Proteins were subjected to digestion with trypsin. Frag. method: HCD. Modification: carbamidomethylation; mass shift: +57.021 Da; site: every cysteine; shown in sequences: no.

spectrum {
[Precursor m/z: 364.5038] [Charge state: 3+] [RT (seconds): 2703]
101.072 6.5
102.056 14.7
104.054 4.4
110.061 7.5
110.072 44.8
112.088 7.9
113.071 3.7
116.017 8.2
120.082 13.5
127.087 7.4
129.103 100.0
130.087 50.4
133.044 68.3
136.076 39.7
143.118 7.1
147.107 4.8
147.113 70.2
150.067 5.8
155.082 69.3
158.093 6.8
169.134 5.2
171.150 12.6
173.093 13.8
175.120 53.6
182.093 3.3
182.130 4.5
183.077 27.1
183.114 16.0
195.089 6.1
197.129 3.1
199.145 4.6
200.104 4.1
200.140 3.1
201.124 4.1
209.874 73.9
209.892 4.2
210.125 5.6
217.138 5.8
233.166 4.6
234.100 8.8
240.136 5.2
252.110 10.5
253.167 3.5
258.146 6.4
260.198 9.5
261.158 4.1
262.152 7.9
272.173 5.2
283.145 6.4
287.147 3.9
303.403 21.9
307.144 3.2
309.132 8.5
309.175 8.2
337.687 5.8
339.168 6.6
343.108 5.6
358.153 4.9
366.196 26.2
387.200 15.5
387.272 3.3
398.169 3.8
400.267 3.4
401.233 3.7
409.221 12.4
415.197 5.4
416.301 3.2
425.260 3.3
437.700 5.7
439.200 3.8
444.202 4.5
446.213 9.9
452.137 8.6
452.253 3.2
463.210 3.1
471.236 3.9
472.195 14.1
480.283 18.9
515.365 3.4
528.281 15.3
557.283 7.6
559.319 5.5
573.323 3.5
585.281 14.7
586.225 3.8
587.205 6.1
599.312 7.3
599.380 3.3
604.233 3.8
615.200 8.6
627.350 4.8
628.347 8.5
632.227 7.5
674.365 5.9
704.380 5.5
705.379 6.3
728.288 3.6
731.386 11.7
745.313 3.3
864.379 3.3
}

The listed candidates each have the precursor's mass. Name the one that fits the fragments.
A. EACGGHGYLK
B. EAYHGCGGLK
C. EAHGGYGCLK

Choose A, EACGGHGYLK. Match counts for b and y ions: 9 for A, 3 for B and 3 for C.

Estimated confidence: high, 99%
Fragment annotation:
102.056 → a1
110.072 → imm H
129.103 → y1-H2O
130.087 → y1-NH3
133.044 → imm C(cam)
136.076 → imm Y
147.113 → y1
173.093 → a2
183.077 → b2-H2O
252.110 → int GGH
260.198 → y2
309.132 → int GGHG
309.175 → y5 2+
337.687 → y6 2+
343.108 → b3-H2O
358.153 → int HGY
366.196 → y7 2+
437.700 → y8-NH3 2+
446.213 → y8 2+
471.236 → int HGYL
480.283 → y4
674.365 → y6
731.386 → y7